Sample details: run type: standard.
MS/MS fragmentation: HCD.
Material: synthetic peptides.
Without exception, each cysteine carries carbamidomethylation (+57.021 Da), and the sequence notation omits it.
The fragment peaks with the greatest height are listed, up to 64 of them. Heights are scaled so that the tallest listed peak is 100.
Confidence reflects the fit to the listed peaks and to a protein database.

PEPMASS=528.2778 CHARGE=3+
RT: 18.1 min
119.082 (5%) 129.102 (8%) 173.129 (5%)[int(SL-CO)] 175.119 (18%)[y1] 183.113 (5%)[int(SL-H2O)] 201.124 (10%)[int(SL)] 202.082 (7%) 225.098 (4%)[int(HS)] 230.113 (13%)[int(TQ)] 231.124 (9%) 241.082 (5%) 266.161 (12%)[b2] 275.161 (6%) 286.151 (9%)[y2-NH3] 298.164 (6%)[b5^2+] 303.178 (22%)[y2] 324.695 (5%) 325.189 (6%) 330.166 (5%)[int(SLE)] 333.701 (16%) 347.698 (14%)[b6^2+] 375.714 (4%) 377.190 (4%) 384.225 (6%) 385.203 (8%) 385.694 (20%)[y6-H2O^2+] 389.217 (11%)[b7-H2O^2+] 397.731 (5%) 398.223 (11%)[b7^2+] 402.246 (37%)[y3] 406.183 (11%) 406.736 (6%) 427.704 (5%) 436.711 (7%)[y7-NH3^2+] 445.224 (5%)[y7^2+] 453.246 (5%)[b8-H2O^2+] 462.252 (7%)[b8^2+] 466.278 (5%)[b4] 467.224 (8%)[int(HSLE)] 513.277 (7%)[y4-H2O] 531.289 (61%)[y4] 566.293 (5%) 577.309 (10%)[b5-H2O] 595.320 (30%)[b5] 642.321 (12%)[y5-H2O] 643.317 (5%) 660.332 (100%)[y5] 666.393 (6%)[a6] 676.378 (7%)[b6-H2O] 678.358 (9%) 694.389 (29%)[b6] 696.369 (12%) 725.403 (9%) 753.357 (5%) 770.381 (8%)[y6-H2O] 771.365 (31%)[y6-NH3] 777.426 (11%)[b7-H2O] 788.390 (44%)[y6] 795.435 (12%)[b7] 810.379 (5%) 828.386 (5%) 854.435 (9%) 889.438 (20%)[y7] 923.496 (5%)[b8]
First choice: KHSLEVTQEEVQR, high, 99%
Calculated monoisotopic mass: 1581.8111 Da | Error: +0.3 ppm | Matched intensity: 78% | Bond coverage: 10 of 12 | Measured neutral mass: 1581.812 Da